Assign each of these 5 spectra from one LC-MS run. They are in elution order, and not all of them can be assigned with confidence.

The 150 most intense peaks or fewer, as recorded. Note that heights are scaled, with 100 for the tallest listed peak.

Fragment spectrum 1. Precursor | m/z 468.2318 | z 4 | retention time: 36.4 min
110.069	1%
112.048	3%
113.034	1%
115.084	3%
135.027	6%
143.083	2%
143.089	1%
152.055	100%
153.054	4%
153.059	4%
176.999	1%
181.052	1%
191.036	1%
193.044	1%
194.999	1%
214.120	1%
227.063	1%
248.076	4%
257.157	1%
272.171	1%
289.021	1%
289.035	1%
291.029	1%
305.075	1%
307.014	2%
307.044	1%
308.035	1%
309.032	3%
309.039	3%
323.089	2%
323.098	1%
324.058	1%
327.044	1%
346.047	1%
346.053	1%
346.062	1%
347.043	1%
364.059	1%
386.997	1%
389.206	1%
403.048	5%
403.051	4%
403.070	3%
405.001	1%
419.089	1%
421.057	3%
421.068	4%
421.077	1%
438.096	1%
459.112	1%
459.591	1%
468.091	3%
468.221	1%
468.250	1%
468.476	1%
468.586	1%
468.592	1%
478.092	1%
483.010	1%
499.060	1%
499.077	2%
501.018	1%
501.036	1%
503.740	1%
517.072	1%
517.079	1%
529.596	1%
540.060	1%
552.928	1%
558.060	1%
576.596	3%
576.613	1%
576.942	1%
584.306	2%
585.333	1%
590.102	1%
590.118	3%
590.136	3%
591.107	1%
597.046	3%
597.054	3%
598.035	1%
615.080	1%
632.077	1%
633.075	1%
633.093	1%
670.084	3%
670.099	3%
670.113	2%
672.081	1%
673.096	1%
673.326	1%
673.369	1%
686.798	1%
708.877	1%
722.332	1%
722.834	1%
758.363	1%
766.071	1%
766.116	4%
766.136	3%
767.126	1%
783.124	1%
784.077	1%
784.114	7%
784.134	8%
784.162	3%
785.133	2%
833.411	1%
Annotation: y2+ 272.171, y5+ 584.306, y8++ 503.740, y12++ 686.798, y13++ 722.332, y16+++ 552.928, y17+++ 576.596, b2+ 143.083, b3+ 214.120, y13-H3PO4++ 673.326, parent++++ 468.221, imm(H) 110.069, parent++++ isotope 468.476, y13++ isotope 722.834
Peptide: AAAAAAAGGHDRVS[Phospho]PTNPR
Confidence: tentative
Not ruled out: T[Phospho]SSGRPSSRRGSLSQAR (doubtful)

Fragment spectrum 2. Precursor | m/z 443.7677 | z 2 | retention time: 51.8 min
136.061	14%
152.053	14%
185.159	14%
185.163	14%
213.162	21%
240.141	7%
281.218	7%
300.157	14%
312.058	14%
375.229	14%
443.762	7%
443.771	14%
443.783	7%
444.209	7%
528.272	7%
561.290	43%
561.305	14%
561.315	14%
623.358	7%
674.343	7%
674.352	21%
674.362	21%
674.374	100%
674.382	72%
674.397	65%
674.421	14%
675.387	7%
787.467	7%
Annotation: y3+ 375.229, y5+ 561.290, y6+ 674.374, y7+ 787.467, b2+ 213.162, a2+ 185.163, parent++ 443.771, internal IGE 300.157
Peptide: VLIGEVEK
Confidence: confident
Matched intensity: 40%

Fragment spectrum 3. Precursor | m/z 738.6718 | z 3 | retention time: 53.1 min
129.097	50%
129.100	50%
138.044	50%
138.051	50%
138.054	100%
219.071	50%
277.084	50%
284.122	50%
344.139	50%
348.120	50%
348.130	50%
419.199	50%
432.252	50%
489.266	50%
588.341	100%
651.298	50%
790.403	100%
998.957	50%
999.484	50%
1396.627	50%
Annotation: y4+ 432.252, y5+ 489.266, y6+ 588.341, y8+ 790.403, b3+ 348.120
Peptide: AM[Oxidation]EVDEKPTEDYSDVGGLDK
Confidence: fairly confident
Matched intensity: 30% | Taxon: Chlamydomonas reinhardtii

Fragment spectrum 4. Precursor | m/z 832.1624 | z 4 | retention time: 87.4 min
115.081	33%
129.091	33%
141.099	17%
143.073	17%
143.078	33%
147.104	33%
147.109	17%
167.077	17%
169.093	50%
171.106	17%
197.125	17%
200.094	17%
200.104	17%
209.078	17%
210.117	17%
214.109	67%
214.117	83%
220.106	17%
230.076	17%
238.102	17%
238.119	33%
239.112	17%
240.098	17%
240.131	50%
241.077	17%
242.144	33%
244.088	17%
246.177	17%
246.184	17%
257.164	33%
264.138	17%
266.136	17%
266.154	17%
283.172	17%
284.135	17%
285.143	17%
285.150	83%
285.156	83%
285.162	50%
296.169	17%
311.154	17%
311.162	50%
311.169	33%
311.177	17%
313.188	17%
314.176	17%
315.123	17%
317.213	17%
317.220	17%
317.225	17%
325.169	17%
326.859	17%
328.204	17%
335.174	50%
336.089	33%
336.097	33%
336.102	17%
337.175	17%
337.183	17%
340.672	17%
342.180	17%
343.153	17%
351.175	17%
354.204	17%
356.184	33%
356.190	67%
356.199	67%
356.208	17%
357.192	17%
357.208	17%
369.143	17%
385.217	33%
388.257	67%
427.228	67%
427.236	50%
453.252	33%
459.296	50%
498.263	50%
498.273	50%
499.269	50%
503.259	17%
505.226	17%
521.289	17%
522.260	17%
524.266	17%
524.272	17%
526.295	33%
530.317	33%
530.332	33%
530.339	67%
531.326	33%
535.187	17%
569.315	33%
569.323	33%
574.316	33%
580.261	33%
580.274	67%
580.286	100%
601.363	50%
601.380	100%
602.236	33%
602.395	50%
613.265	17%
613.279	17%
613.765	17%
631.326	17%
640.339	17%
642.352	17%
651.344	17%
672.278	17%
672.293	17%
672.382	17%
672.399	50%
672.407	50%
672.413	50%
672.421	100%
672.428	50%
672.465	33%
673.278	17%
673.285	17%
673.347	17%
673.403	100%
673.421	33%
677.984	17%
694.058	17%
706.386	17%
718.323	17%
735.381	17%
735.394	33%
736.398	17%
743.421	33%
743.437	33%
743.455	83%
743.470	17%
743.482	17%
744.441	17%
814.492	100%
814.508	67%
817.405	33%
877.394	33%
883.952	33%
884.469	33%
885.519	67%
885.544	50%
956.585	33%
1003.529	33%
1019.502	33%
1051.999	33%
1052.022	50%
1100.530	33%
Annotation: y5++ 311.169, y8++ 498.273, b2+ 143.078, b3+ 214.117, b4+ 285.156, b5+ 356.190, b7+ 526.295, b5+ isotope 357.192
Peptide: AAAAAVAAGGAAAAAITHVS[Phospho]DAGFAEGAFRADFLR
Confidence: doubtful
Not ruled out: AAAAAVAAGGAAAAAIT[Phospho]HVSDAGFAEGAFRADFLR (doubtful)

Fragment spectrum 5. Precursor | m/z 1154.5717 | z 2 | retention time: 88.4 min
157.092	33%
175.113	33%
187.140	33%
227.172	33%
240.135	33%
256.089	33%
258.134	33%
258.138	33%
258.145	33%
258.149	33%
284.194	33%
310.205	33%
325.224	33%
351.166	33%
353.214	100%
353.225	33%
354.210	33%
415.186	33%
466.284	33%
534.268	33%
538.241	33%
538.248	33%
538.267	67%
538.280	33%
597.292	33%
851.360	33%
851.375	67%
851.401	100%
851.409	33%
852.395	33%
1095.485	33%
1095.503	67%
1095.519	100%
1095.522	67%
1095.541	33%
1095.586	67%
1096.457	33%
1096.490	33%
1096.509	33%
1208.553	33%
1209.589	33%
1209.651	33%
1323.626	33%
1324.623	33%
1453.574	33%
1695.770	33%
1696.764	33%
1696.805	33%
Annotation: y4+ 538.267, y7+ 851.401, y9+ 1095.503, y11+ 1323.626, y15+ 1695.770, b3+ 258.145, b3-H2O+ 240.135, b4-H2O+ 353.214, internal LEGD 415.186, y11+ isotope 1324.623, y15+ isotope 1696.764
Peptide: GVTILEGDAEDLPFPTDTFDR
Confidence: fairly confident
Matched intensity: 29%

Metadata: In terms of species, the sample is from Chlamydomonas reinhardtii. Protein cleavage by trypsin. The instrument was TripleTOF 5600.